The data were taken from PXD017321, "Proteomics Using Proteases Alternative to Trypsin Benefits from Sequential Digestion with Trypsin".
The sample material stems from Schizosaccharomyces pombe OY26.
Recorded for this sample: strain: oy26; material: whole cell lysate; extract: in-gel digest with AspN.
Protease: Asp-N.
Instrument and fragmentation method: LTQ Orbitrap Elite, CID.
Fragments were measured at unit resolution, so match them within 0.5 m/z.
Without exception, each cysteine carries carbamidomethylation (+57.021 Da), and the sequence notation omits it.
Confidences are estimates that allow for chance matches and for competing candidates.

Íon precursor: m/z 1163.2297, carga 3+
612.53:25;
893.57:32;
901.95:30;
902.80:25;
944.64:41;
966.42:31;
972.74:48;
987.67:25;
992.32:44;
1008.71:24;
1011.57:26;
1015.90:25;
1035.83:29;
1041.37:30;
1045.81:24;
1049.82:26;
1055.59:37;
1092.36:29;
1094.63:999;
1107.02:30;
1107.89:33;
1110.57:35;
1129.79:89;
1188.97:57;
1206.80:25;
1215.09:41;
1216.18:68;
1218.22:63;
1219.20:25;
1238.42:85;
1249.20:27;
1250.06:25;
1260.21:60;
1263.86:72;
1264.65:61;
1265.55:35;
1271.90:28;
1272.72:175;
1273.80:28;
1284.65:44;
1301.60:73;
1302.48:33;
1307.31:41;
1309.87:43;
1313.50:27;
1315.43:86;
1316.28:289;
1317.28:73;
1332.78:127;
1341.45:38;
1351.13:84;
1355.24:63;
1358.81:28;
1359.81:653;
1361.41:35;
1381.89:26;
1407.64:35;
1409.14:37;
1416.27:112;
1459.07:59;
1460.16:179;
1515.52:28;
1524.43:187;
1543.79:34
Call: DNIVESLSSNEIPSAESEYLSTRSTITNTAMK
Match probability: 90%
PTMs: none | Chemical formula: C145H239N39O58S | Precursor mass error: +0.0 ppm | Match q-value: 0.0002 | Species: Schizosaccharomyces pombe | Neutral mass: 3486.667 Da
Fragment annotation: y16^2+ = 901.95 | y22^2+ = 1215.09 | b12 = 1301.60 | b12 iso1 = 1302.48 | y24^2+ = 1315.43